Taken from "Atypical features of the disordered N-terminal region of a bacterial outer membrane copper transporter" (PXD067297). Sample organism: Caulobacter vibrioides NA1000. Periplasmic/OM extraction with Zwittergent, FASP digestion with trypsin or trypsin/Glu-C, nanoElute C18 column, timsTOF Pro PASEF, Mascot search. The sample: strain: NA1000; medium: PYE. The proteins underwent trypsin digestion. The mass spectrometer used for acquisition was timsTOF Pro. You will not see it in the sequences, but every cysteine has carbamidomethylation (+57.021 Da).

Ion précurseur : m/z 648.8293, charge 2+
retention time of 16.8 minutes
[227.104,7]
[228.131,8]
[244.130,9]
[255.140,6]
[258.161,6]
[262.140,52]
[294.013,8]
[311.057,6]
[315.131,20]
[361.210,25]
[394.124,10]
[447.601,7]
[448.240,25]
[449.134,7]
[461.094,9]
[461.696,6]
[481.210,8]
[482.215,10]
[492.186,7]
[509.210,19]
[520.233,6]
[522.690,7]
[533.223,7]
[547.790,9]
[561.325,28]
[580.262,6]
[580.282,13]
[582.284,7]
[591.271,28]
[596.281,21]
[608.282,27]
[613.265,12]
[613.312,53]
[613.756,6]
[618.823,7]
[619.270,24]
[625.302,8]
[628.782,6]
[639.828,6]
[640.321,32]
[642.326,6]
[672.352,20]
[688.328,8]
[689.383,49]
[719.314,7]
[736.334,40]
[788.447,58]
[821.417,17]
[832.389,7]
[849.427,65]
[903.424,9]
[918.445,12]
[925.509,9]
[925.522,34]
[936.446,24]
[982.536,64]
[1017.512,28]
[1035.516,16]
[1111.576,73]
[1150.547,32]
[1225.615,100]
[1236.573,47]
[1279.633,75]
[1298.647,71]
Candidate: ANEGHVQISVDK
Match confidence: 99%
Molecular formula: C54H89N17O20; Intensity explained: 64%; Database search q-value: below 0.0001; Protein: Peptidase, M14 family (CCNA_00313, A0A0H3C5L8); Organism: Caulobacter vibrioides; Order not fixed by the main ion series: none
Fragment matches: 244.130 -> y(2)-H2O | 262.140 -> y(2) | 315.131 -> b(3) | 361.210 -> y(3) | 448.240 -> y(4) | 492.186 -> b(5)-NH3 | 509.210 -> b(5) | 561.325 -> y(5) | 580.282 -> a(6) | 608.282 -> b(6) | 613.312 -> y(11)^2+ | 639.828 -> parent-H2O^2+ | 640.321 -> parent-NH3^2+ | 672.352 -> y(6)-NH3 | 689.383 -> y(6) | 719.314 -> b(7)-NH3 | 736.334 -> b(7) | 788.447 -> y(7) | 832.389 -> b(8)-NH3 | 849.427 -> b(8) | 918.445 -> b(9)-H2O | 925.509 -> y(8) | 936.446 -> b(9) | 982.536 -> y(9) | 1017.512 -> b(10)-H2O | 1035.516 -> b(10) | 1111.576 -> y(10) | 1150.547 -> b(11) | 1225.615 -> y(11)